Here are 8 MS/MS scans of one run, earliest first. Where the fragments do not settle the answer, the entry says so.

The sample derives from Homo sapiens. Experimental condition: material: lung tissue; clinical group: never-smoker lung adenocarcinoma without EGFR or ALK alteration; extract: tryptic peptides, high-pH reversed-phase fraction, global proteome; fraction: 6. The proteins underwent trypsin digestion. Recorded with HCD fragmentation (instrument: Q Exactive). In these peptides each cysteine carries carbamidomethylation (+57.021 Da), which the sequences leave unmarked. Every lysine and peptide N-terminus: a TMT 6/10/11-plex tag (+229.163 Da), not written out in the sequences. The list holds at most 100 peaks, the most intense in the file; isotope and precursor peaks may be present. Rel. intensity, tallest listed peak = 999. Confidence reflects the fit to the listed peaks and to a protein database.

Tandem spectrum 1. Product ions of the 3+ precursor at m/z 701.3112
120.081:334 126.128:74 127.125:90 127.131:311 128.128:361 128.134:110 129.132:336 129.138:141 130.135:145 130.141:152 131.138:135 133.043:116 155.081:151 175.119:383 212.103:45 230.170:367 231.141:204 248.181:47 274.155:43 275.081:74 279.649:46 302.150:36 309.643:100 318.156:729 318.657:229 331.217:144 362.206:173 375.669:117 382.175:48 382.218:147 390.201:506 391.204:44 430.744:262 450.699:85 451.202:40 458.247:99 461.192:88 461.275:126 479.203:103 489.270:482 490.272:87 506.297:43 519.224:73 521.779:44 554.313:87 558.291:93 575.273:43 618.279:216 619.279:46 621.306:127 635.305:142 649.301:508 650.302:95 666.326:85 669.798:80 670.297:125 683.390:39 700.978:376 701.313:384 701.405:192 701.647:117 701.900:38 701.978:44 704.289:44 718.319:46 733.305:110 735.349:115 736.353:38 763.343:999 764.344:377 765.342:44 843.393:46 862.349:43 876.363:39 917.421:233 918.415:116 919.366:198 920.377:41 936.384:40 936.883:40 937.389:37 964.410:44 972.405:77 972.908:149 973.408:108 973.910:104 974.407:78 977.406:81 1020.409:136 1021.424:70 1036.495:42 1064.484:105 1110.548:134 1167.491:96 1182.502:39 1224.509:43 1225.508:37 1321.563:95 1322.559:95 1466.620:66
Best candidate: CVCNPGFTGEDCGSRR at M+1, very high
Molecular formula: C80[13C]4H134N27[15N]O29S3
Peak assignments: Imm-F at 120.08, reporter at 126.13, reporter at 127.13, reporter at 127.13, reporter at 128.13, reporter at 128.13, reporter at 129.13, reporter at 129.14, reporter at 130.14, reporter at 130.14, reporter at 131.14, Imm-C(cam) at 133.04, PG internal at 155.08, y(1) at 175.12, NP internal at 212.10, tag ion at 230.17, CN internal at 275.08, PGF internal at 302.15, y(5)-NH3^2+ at 309.64, y(5)^2+ at 318.16, y(5)^2+ iso1 at 318.66, y(2) at 331.22, a(1) at 362.21, y(6)^2+ at 375.67, b(1) at 390.20, b(1) iso1 at 391.20, y(4)-NH3 at 458.25, CGSR internal at 461.19, a(2) at 461.28, b(2) at 489.27, b(2) iso1 at 490.27, y(9)^2+ at 519.22, y(5)-NH3 at 618.28, y(5)-NH3 iso1 at 619.28, a(3) at 621.31, y(5) at 635.31, b(3) at 649.30, b(3) iso1 at 650.30, y(12)^2+ at 669.80, y(12)^2+ iso1 at 670.30, p^3+ at 700.98, p^3+ iso1 at 701.31, p^3+ iso2 at 701.65, p^3+ iso3 at 701.98, y(6)-NH3 at 733.31, a(4) at 735.35, a(4) iso1 at 736.35, b(4) at 763.34, b(4) iso1 at 764.34, b(4) iso2 at 765.34, y(7)-NH3 at 862.35, b(6) at 917.42, y(8)-NH3 at 919.37, y(8)-NH3 iso1 at 920.38, y(9)-NH3 at 1020.41, a(7) at 1036.50, b(7) at 1064.48, y(10)-NH3 at 1167.49, y(11)-NH3 at 1224.51, y(11)-NH3 iso1 at 1225.51, y(12)-NH3 at 1321.56, y(12)-NH3 iso1 at 1322.56, b(11) at 1466.62

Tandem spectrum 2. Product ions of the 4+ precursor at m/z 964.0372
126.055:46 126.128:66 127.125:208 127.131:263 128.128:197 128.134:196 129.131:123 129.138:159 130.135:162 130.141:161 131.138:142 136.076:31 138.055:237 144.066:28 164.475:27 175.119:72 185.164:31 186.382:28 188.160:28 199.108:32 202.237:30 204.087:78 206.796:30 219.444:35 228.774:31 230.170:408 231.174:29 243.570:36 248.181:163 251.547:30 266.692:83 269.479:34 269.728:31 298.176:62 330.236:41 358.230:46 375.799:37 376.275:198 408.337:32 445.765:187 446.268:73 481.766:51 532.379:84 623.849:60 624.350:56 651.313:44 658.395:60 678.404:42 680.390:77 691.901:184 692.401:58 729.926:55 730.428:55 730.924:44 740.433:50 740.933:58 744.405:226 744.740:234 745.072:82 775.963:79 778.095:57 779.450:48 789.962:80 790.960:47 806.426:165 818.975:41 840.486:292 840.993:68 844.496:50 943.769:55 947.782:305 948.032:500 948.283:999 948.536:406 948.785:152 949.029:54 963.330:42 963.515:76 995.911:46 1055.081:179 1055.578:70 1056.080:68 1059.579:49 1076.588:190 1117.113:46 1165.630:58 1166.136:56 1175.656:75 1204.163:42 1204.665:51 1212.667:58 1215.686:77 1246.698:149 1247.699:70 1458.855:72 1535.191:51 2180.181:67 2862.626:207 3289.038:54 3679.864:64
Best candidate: QGLYDRLPPLPVTP[Oxidation]GMEGAGVVIAVGEGVSDRK at M+1, moderate; QGLYDRLPPLPVTPGM[Oxidation]EGAGVVIAVGEGVSDRK at M+1, very low
The site of the modification is ambiguous.
Peak assignments (top candidate): reporter at 126.13, reporter at 127.13, reporter at 127.13, reporter at 128.13, reporter at 128.13, reporter at 129.13, reporter at 129.14, reporter at 130.14, reporter at 130.14, reporter at 131.14, Imm-Y at 136.08, tag ion at 230.17, tag ion iso1 at 231.17, y(2)^2+ at 266.69, PVT internal at 298.18, a(1) at 330.24, b(1) at 358.23, y(1) at 376.28, y(6)^2+ at 445.77, y(6)^2+ iso1 at 446.27, b(6)^2+ at 481.77, y(2) at 532.38, y(10)^2+ at 623.85, y(10)^2+ iso1 at 624.35, y(11)^2+ at 680.39, b(10)^2+ at 691.90, b(10)^2+ iso1 at 692.40, y(12)^2+ at 729.93, y(12)^2+ iso1 at 730.43, y(12)^2+ iso2 at 730.92, b(11)^2+ at 740.43, b(11)^2+ iso1 at 740.93, b(12)^2+ at 789.96, b(5) at 806.43, b(13)^2+ at 840.49, b(13)^2+ iso1 at 840.99, y(8) at 1076.59, y(32)^3+ at 1165.63, y(9) at 1175.66, y(10) at 1246.70, y(10) iso1 at 1247.70, y(12) at 1458.86

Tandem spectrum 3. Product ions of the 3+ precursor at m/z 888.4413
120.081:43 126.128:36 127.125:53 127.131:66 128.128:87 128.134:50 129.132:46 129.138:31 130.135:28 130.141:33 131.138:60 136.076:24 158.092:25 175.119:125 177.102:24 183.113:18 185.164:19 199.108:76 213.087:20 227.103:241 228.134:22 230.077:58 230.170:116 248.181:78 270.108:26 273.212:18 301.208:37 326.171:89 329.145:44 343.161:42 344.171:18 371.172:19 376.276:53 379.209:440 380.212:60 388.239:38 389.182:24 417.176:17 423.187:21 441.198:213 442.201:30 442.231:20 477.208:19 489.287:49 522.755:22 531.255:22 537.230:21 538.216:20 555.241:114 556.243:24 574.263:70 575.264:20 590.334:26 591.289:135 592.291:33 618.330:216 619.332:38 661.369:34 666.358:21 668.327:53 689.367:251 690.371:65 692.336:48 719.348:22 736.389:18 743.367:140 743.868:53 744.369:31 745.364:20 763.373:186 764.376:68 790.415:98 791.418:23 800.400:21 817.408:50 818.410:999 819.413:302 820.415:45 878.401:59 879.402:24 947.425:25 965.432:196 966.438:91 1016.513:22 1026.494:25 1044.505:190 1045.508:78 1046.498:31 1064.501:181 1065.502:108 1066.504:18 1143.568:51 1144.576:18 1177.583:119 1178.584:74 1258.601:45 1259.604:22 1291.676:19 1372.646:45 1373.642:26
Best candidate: ASTEAEPEVDNLLVSDATPDGFR at M+1, very high
Molecular formula: C111[13C]4H181N28[15N]O43
Peak assignments: Imm-F at 120.08, reporter at 126.13, reporter at 127.13, reporter at 127.13, reporter at 128.13, reporter at 128.13, reporter at 129.13, reporter at 129.14, reporter at 130.14, reporter at 130.14, reporter at 131.14, y(1)-NH3 at 158.09, y(1) at 175.12, TP internal at 199.11, PD internal at 213.09, EP internal at 227.10, NL internal at 228.13, DN internal at 230.08, tag ion at 230.17, PDG internal at 270.11, a(1) at 273.21, b(1) at 301.21, PEV internal at 326.17, VDN internal at 329.15, DNL internal at 343.16, y(3) at 379.21, y(3) iso1 at 380.21, b(2) at 388.24, PDGF internal at 417.18, PEVD internal at 441.20, PEVD internal iso1 at 442.20, VDNL internal at 442.23, y(4)-NH3 at 477.21, b(3) at 489.29, PEVDN internal at 555.24, PEVDN internal iso1 at 556.24, y(5)-NH3 at 574.26, y(5)-NH3 iso1 at 575.26, a(4) at 590.33, y(5) at 591.29, y(5) iso1 at 592.29, b(4) at 618.33, b(4) iso1 at 619.33, a(5) at 661.37, PEVDNL internal at 668.33, b(5) at 689.37, b(5) iso1 at 690.37, y(6) at 692.34, y(7) at 763.37, y(7) iso1 at 764.38, a(6) at 790.42, a(6) iso1 at 791.42, b(6)-H2O at 800.40, b(6) at 818.41, b(6) iso1 at 819.41, b(6) iso2 at 820.42, y(8) at 878.40, y(8) iso1 at 879.40, y(9)-H2O at 947.43, y(9) at 965.43, y(9) iso1 at 966.44, a(8) at 1016.51, b(8)-H2O at 1026.49, b(8) at 1044.51, b(8) iso1 at 1045.51, y(10)-H2O at 1046.50, y(10) at 1064.50, y(10) iso1 at 1065.50, y(10) iso2 at 1066.50, b(9) at 1143.57, b(9) iso1 at 1144.58, y(11) at 1177.58, y(11) iso1 at 1178.58, b(10) at 1258.60, b(10) iso1 at 1259.60, b(11) at 1372.65, b(11) iso1 at 1373.64

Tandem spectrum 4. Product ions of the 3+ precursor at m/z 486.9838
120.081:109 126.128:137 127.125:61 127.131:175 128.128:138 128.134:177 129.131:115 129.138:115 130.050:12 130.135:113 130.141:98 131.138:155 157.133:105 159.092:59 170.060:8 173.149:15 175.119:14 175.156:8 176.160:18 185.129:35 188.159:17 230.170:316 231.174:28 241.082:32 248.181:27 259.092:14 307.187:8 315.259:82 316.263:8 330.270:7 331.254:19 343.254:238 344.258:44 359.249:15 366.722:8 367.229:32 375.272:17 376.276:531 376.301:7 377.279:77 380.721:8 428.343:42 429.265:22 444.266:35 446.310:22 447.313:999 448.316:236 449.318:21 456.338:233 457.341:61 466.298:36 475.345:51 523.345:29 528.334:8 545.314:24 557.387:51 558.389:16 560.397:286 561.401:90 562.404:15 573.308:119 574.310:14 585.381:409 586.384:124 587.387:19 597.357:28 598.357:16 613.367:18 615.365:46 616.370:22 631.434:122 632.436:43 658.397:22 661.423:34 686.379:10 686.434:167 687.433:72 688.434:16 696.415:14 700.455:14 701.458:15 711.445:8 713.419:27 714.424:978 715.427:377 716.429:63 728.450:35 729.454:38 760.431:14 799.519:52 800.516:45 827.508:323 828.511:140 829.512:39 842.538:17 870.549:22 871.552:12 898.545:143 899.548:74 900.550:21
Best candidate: LIEELAIAK at M+1, very high
Molecular formula: C62[13C]8H122N12[15N]2O18
Peak assignments: reporter at 126.13, reporter at 127.13, reporter at 127.13, reporter at 128.13, reporter at 128.13, reporter at 129.13, reporter at 129.14, reporter at 130.14, reporter at 130.14, reporter at 131.14, LA-CO internal at 157.13, LA internal at 185.13, tag ion at 230.17, tag ion iso1 at 231.17, EE-H2O internal at 241.08, EE internal at 259.09, a(1) at 315.26, a(1) iso1 at 316.26, b(1) at 343.25, b(1) iso1 at 344.26, y(1)-NH3 at 359.25, y(1) at 376.28, y(1) iso1 at 377.28, a(2) at 428.34, y(2) at 447.31, y(2) iso1 at 448.32, y(2) iso2 at 449.32, b(2) at 456.34, b(2) iso1 at 457.34, a(3) at 557.39, a(3) iso1 at 558.39, y(3) at 560.40, y(3) iso1 at 561.40, y(3) iso2 at 562.40, b(3) at 585.38, b(3) iso1 at 586.38, b(3) iso2 at 587.39, y(4) at 631.43, y(4) iso1 at 632.44, a(4) at 686.43, a(4) iso1 at 687.43, a(4) iso2 at 688.43, b(4)-H2O at 696.42, b(4) at 714.42, b(4) iso1 at 715.43, b(4) iso2 at 716.43, b(5) at 827.51, b(5) iso1 at 828.51, b(5) iso2 at 829.51, a(6) at 870.55, a(6) iso1 at 871.55, b(6) at 898.55, b(6) iso1 at 899.55, b(6) iso2 at 900.55

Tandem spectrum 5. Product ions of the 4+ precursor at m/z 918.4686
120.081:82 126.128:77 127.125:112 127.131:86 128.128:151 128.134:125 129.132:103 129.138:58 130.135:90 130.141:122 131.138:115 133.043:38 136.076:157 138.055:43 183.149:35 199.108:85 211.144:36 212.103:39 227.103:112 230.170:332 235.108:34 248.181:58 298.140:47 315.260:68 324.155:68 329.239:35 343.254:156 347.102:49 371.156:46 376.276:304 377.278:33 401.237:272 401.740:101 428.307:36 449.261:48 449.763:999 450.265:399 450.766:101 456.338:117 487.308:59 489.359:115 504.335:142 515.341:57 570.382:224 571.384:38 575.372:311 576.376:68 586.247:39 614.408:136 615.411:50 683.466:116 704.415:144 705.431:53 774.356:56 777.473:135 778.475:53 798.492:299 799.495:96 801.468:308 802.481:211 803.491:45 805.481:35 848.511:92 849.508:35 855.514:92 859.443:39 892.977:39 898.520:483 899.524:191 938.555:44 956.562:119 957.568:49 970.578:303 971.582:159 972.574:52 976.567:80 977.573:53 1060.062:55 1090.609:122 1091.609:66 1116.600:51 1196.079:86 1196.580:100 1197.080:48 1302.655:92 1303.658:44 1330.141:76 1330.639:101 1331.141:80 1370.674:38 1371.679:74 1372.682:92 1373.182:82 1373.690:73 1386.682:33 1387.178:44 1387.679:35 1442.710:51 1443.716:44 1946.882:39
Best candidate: LLNLDGTCADSYSFVFSRDPNGLPPEAQK at M+1, very high
Molecular formula: C157[13C]8H255N39[15N]2O51S
Peak assignments: Imm-F at 120.08, reporter at 126.13, reporter at 127.13, reporter at 127.13, reporter at 128.13, reporter at 128.13, reporter at 129.13, reporter at 129.14, reporter at 130.14, reporter at 130.14, reporter at 131.14, Imm-C(cam) at 133.04, Imm-Y at 136.08, LP-CO internal at 183.15, PE-CO internal at 199.11, LP internal at 211.14, PN internal at 212.10, PE internal at 227.10, tag ion at 230.17, SF internal at 235.11, PEA internal at 298.14, a(1) at 315.26, PPE internal at 324.16, b(1) at 343.25, CAD internal at 347.10, y(1) at 376.28, y(1) iso1 at 377.28, y(5)^2+ at 401.24, y(5)^2+ iso1 at 401.74, y(6)^2+ at 449.76, y(6)^2+ iso1 at 450.27, y(6)^2+ iso2 at 450.77, b(2) at 456.34, y(2)-NH3 at 487.31, y(2) at 504.34, b(3) at 570.38, b(3) iso1 at 571.38, y(3) at 575.37, y(3) iso1 at 576.38, b(4) at 683.47, y(4) at 704.42, b(5) at 798.49, b(5) iso1 at 799.50, y(5) at 801.47, b(6) at 855.51, y(14)^2+ at 892.98, y(6) at 898.52, y(6) iso1 at 899.52, b(7)-H2O at 938.56, b(7) at 956.56, b(7) iso1 at 957.57, b(8) at 1116.60, b(19)^2+ at 1196.08, b(19)^2+ iso1 at 1196.58, b(19)^2+ iso2 at 1197.08, b(10) at 1302.66, b(10) iso1 at 1303.66, b(22)^2+ at 1330.14, b(22)^2+ iso1 at 1330.64, b(22)^2+ iso2 at 1331.14, b(11)-H2O at 1371.68, b(11)-H2O iso1 at 1372.68, b(11)-H2O iso2 at 1373.69, b(23)^2+ at 1386.68, b(23)^2+ iso1 at 1387.18, b(23)^2+ iso2 at 1387.68

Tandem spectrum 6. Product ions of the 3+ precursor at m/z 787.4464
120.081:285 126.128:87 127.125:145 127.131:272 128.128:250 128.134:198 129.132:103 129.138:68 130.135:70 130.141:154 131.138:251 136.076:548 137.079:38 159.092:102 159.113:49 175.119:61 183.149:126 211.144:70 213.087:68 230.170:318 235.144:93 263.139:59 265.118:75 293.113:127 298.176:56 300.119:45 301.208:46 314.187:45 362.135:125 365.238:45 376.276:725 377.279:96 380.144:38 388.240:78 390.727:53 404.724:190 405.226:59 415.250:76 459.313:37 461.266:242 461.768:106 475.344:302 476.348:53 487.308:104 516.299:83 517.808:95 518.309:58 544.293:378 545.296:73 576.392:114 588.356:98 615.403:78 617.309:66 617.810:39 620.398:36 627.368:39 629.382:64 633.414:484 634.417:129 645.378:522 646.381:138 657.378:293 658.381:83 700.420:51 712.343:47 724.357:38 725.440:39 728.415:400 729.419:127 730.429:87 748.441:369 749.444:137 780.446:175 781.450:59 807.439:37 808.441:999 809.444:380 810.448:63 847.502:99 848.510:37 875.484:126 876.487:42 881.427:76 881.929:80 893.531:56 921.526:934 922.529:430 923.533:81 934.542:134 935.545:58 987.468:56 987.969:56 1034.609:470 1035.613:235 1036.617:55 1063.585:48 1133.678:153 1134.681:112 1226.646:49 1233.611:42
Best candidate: ASVTGYLLVYESVDGTVK at M+1, very high
Molecular formula: C102[13C]8H177N21[15N]2O33
Peak assignments: reporter at 126.13, reporter at 127.13, reporter at 127.13, reporter at 128.13, reporter at 128.13, reporter at 129.13, reporter at 129.14, reporter at 130.14, reporter at 130.14, reporter at 131.14, Imm-Y at 136.08, Imm-Y iso1 at 137.08, tag ion at 230.17, VY-CO internal at 235.14, VY internal at 263.14, YE-CO internal at 265.12, YE internal at 293.11, b(1) at 301.21, YES-H2O internal at 362.14, y(1) at 376.28, y(1) iso1 at 377.28, YES internal at 380.14, b(2) at 388.24, y(6)-H2O^2+ at 415.25, a(3) at 459.31, y(2) at 475.34, y(2) iso1 at 476.35, b(3) at 487.31, y(3) at 576.39, b(4) at 588.36, y(4)-H2O at 615.40, b(5)-H2O at 627.37, y(4) at 633.41, y(4) iso1 at 634.42, b(5) at 645.38, b(5) iso1 at 646.38, y(5) at 748.44, y(5) iso1 at 749.44, a(6) at 780.45, a(6) iso1 at 781.45, b(6) at 808.44, b(6) iso1 at 809.44, b(6) iso2 at 810.45, y(6) at 847.50, y(6) iso1 at 848.51, a(7) at 893.53, b(7) at 921.53, b(7) iso1 at 922.53, b(7) iso2 at 923.53, y(7) at 934.54, y(7) iso1 at 935.55, b(8) at 1034.61, b(8) iso1 at 1035.61, b(8) iso2 at 1036.62, y(8) at 1063.59, b(9) at 1133.68, b(9) iso1 at 1134.68, y(9) at 1226.65

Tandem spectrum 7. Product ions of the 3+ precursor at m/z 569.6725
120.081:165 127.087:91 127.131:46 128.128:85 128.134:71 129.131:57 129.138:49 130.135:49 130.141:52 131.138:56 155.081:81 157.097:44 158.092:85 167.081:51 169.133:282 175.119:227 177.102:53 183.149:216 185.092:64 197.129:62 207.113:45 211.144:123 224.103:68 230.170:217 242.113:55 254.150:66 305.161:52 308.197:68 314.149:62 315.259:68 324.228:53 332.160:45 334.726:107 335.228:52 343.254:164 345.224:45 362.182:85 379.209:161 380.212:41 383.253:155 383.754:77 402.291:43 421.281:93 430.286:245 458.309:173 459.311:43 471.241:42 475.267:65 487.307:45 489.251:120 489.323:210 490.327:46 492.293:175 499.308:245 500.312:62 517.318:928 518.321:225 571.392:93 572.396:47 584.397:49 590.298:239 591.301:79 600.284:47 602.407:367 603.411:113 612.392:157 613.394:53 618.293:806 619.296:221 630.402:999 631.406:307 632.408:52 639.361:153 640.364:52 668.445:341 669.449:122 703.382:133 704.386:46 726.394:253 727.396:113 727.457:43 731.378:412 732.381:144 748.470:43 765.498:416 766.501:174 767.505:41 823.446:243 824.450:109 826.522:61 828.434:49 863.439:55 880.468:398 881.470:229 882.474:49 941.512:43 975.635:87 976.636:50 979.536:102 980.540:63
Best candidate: LSSLPVGPSFLGFR at M+1, high
Molecular formula: C78[13C]4H129N18[15N]O20
Peak assignments: Imm-F at 120.08, GP-CO internal at 127.09, reporter at 127.13, reporter at 128.13, reporter at 128.13, reporter at 129.13, reporter at 129.14, reporter at 130.14, reporter at 130.14, reporter at 131.14, GP internal at 155.08, VG internal at 157.10, y(1)-NH3 at 158.09, PS-H2O internal at 167.08, PV-CO internal at 169.13, y(1) at 175.12, LP-CO internal at 183.15, PS internal at 185.09, PV internal at 197.13, LP internal at 211.14, GPS-H2O internal at 224.10, tag ion at 230.17, GPS internal at 242.11, PVG internal at 254.15, y(2)-NH3 at 305.16, PSF-H2O internal at 314.15, a(1) at 315.26, PSF internal at 332.16, b(1) at 343.25, y(3)-NH3 at 362.18, y(3) at 379.21, y(3) iso1 at 380.21, a(2) at 402.29, b(2) at 430.29, y(4)-NH3 at 475.27, a(3) at 489.32, a(3) iso1 at 490.33, y(4) at 492.29, b(3)-H2O at 499.31, b(3)-H2O iso1 at 500.31, b(3) at 517.32, b(3) iso1 at 518.32, a(4) at 602.41, a(4) iso1 at 603.41, b(4)-H2O at 612.39, b(4)-H2O iso1 at 613.39, b(4) at 630.40, b(4) iso1 at 631.41, b(4) iso2 at 632.41, y(5) at 639.36, y(5) iso1 at 640.36, y(6) at 726.39, y(6) iso1 at 727.40, b(5) at 727.46, y(7) at 823.45, y(7) iso1 at 824.45, b(6) at 826.52, y(8)-NH3 at 863.44, y(8) at 880.47, y(8) iso1 at 881.47, y(8) iso2 at 882.47, y(9) at 979.54, y(9) iso1 at 980.54

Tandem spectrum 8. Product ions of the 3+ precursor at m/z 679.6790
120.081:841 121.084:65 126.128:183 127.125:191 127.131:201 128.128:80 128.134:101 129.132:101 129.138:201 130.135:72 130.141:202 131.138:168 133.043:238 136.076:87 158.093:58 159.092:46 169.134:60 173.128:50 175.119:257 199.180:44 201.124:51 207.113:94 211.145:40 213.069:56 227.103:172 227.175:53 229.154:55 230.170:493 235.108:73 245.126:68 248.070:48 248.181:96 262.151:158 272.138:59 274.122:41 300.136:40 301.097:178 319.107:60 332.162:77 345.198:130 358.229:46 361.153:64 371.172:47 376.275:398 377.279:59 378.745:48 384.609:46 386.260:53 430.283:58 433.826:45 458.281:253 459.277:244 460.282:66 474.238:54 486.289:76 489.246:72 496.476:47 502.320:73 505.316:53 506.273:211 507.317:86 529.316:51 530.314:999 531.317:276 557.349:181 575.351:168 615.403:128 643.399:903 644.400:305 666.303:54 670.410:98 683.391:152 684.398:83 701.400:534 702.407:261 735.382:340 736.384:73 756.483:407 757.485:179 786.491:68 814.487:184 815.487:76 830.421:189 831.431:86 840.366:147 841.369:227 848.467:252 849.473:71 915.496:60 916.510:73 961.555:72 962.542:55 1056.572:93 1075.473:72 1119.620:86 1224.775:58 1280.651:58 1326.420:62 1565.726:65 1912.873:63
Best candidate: DLVSGLFSFSSCPFSR at M+2, very high
Molecular formula: C89[13C]4H140N21[15N]O27S
Peak assignments: Imm-F at 120.08, Imm-F iso1 at 121.08, reporter at 126.13, reporter at 127.13, reporter at 127.13, reporter at 128.13, reporter at 128.13, reporter at 129.13, reporter at 129.14, reporter at 130.14, reporter at 130.14, reporter at 131.14, Imm-C(cam) at 133.04, y(1)-NH3 at 158.09, y(1) at 175.12, tag ion at 230.17, y(2)-NH3 at 245.13, y(2) at 262.15, PFS internal at 332.16, b(1) at 345.20, a(2) at 430.28, b(2) at 458.28, y(4)-NH3 at 489.25, y(4) at 506.27, b(3) at 557.35, y(5) at 666.30, b(5)-H2O at 683.39, b(5)-H2O iso1 at 684.40, b(5) at 701.40, b(5) iso1 at 702.41, a(6) at 786.49, b(6) at 814.49, b(6) iso1 at 815.49, y(7) at 840.37, y(7) iso1 at 841.37, b(7) at 961.56